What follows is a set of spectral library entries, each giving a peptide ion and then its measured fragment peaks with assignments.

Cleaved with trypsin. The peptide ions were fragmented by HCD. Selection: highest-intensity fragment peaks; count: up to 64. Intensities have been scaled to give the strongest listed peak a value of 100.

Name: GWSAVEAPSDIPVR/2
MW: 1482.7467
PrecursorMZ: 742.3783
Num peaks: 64
110.072 20
120.081 24
129.103 43
130.066 20
130.086 12
132.081 17
136.076 29
143.119 9 internal-AV-CO
147.113 24
157.097 8
159.077 9 internal-SA
159.093 21 imm(W)
171.114 10 internal-AV
175.120 29 y1
183.150 10 internal-IP-CO
185.165 13
187.088 9
197.129 8 internal-PV
201.124 8 internal-VE-CO
211.145 7 internal-IP
213.161 11
214.083 7
216.114 17 a2
219.117 7
229.119 7 internal-VE
240.135 6 internal-SAV-H2O
244.110 38 b2
244.165 16
249.161 9
258.146 8 internal-SAV
269.094 11
300.156 7 internal-AVE
312.180 10
313.130 27 b3-H2O
315.207 9
317.220 13
328.189 7
331.141 16 b3
349.210 10
354.217 11 y3-NH3
363.134 14
371.243 24 y3
384.168 30 b4-H2O
397.151 9
402.178 10 b4
484.329 55 y4
529.374 8
648.365 9
701.411 7
744.463 10
783.439 100 y7
785.461 8
795.429 19
854.477 61 y8
894.498 15
935.510 10
965.507 11 y9-H2O
983.520 87 y9
1025.539 24
1082.588 40 y10
1124.606 9
1153.626 17 y11
1173.577 6
1240.659 23 y12
ID confidence: 0.99

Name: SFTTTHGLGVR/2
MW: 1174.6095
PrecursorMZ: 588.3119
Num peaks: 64
110.072 6 imm(H)
115.087 2
120.081 5 imm(F)
129.103 33
130.087 5
136.076 7
141.103 4
143.119 3
147.113 17
155.082 2
158.093 3 y1-NH3
171.113 12
175.120 11 y1
185.093 2
187.145 12
197.129 2
199.108 5
207.114 14 a2
215.140 37
226.120 2
226.156 13
231.097 2
235.109 6 b2
240.136 5
243.135 4
244.166 100
247.145 2
258.146 3
260.197 2
271.176 2
272.176 2
289.133 4
297.157 4
300.172 3
319.692 4 y6²⁺
330.165 3
346.180 3
357.199 2
375.207 28
377.197 2
378.713 3
403.198 3
421.204 2
471.265 3 y9²⁺
501.316 7 y5
531.310 2
536.253 5
559.338 13
570.301 2
571.263 2
586.318 11
638.377 6 y6
659.366 3
739.421 7 y7
756.419 24
775.341 4
840.472 6 y8
919.482 12
933.438 9
941.521 7 y9
973.445 7
974.446 11
1048.526 9
1062.480 2
ID confidence: 0.99

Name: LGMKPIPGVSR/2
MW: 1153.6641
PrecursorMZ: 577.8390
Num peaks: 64
110.072 2
120.081 3
129.103 100
130.088 2
136.076 2
142.069 2
143.119 2 a2
147.113 6
152.020 3
158.093 2 y1-NH3
171.113 4 b2
175.120 10 y1
183.150 5
187.091 6
197.165 1
205.098 2
211.145 2
215.122 1
242.187 1
254.151 2 internal-PGV
260.144 9
260.197 10
265.104 4
273.161 1
284.199 1
290.188 1
293.098 2
302.154 1 b3
317.162 2
318.182 16
339.241 1 internal-KPI
345.226 2
373.283 1
403.274 2
427.268 6 y8²⁺
430.313 1
431.265 1
455.261 2
474.268 4
498.271 5 y5-NH3
515.295 19 y5
521.298 2 y10²⁺
527.304 2 b5
547.284 2
569.336 1
589.297 3
628.382 4 y6
640.384 1 b6
646.352 4
660.335 5
707.425 2 y7-H2O
708.411 2 y7-NH3
725.433 91 y7
731.370 7
745.422 5
746.415 1
842.399 1
853.529 6 y8
858.510 2
860.413 9
929.545 9
984.569 1 y9
1028.614 3
1039.422 4
ID confidence: 0.99

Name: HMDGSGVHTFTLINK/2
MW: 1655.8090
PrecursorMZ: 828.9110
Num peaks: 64
110.072 100 imm(H)
129.103 78 y1-H2O
130.087 13 y1-NH3
136.076 14
147.114 31 y1
169.062 8
171.113 10
175.120 16
181.098 11
186.089 11
193.109 65
199.108 10
226.119 15
241.112 17 a2
244.130 15 y2-NH3
244.166 12
261.157 48 y2
269.107 57 b2
288.204 13
294.185 7
297.120 9
298.104 11
315.131 21
362.204 8
366.126 8 b3-H2O
374.242 14 y3
384.135 17 b3
461.698 12 b9²⁺
478.194 12
535.229 9 b10²⁺
576.750 57 b11-H2O²⁺
585.756 25 b11²⁺
588.377 8 y5
620.288 8
633.292 19 b12-H2O²⁺
642.301 10 b12²⁺
656.284 8 a7
684.277 15 b7
711.375 9
744.405 11
811.405 10
820.401 12 prec-NH3²⁺
821.337 13 b8
836.491 8 y7
846.388 24
859.429 9
933.419 47
973.542 11 y8
1015.470 10
1032.488 19
1128.549 10
1129.570 10
1145.571 9
1146.572 12
1152.500 8 b11-H2O
1238.561 13
1243.615 8
1273.694 12 y12
1283.595 11 b12
1343.678 24
1367.601 13
1388.723 23 y13
1396.681 9 b13
1530.674 10
ID confidence: 0.99